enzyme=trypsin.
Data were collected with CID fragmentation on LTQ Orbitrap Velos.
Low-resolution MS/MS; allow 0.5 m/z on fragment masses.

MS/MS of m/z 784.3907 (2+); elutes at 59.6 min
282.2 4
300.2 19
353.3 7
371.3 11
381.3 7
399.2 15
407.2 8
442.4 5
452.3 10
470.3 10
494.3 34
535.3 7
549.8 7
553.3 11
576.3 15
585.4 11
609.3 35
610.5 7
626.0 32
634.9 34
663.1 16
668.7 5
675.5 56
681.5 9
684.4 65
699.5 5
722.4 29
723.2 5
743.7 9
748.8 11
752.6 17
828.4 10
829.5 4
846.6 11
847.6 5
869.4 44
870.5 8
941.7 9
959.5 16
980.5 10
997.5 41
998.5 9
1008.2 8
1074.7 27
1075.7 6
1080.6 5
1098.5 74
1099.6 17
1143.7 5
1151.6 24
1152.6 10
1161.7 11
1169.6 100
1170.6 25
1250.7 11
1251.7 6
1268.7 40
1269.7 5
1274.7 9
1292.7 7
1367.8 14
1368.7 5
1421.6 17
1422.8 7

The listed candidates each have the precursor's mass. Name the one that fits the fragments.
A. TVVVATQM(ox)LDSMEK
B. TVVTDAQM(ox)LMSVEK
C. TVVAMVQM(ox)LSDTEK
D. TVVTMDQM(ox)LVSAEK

Best fit: A

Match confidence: confident, 99%
Peaks accounted for:
* 407.2 = y3
* 494.3 = y4
* 609.3 = y5
* 722.4 = y6
* 869.4 = y7
* 997.5 = y8
* 1098.5 = y9
* 549.8 = y9(2+)
* 1169.6 = y10
* 585.4 = y10(2+)
* 1268.7 = y11
* 634.9 = y11(2+)
* 1367.8 = y12
* 684.4 = y12(2+)
* 300.2 = b3
* 399.2 = b4
* 470.3 = b5
* 699.5 = b7
* 846.6 = b8
* 959.5 = b9
* 1074.7 = b10
* 1161.7 = b11
* 1292.7 = b12
* 1421.6 = b13
* 980.5 = y8-NH3
* 1080.6 = y9-H2O
* 1151.6 = y10-H2O
* 576.3 = y10-H2O(2+)
* 1250.7 = y11-H2O
* 626.0 = y11-H2O(2+)
* 675.5 = y12-H2O(2+)
* 282.2 = b3-H2O
* 381.3 = b4-H2O
* 452.3 = b5-H2O
* 553.3 = b6-H2O
* 681.5 = b7-H2O
* 828.4 = b8-H2O
* 1143.7 = b11-H2O
* 1274.7 = b12-H2O
* 371.3 = a4
* 442.4 = a5
* 610.5 = y5 isotope
* 723.2 = y6 isotope
* 847.6 = b8 isotope
* 870.5 = y7 isotope
* 998.5 = y8 isotope
* 1075.7 = b10 isotope
* 1099.6 = y9 isotope
* 1152.6 = y10-H2O isotope
* 1170.6 = y10 isotope
* 1269.7 = y11 isotope
* 1368.7 = y12 isotope